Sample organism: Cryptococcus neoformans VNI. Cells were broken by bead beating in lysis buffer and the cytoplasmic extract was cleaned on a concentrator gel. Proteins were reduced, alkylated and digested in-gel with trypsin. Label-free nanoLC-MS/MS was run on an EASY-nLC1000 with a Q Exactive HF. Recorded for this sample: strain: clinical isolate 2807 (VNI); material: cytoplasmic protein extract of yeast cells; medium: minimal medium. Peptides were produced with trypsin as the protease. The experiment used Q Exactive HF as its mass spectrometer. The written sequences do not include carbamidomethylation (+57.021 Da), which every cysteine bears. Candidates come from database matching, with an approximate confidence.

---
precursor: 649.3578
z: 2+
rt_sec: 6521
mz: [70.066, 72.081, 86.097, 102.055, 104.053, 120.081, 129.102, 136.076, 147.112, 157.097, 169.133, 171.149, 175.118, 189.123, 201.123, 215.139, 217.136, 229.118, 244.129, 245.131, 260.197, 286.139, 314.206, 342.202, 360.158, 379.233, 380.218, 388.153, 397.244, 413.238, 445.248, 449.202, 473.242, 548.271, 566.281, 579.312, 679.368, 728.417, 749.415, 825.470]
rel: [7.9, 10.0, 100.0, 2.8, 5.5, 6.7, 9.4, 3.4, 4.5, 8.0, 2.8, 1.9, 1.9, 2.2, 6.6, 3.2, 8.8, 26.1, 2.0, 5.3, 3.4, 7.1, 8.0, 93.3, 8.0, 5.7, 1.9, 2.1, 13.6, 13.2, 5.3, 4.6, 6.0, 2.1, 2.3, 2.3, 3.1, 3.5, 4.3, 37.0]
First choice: LDLMPPLEEIK
Reliability: secure
Modifications: none; Elemental formula: C59H100N12O18S; Mass error: +0.9 ppm; Share of listed intensity explained: 81%; Cleavages seen: 6 of 10; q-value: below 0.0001; From protein: Flavoprotein (CNAG_01846, J9VXB8); Position in protein: 555-565; Neutral mass: 1296.701 Da
Annotation:
70.066 → P immonium
86.097 → L/I immonium
102.055 → E immonium
104.053 → M immonium
129.102 → y1-H2O
147.112 → y1
201.123 → a2
217.136 → int LM-CO
229.118 → b2
245.131 → int LM
260.197 → y2
314.206 → a3
342.202 → b3
360.158 → int DLM
413.238 → y7++
445.248 → a4
473.242 → b4
566.281 → int PPLEE
679.368 → int PPLEEI
728.417 → y6
825.470 → y7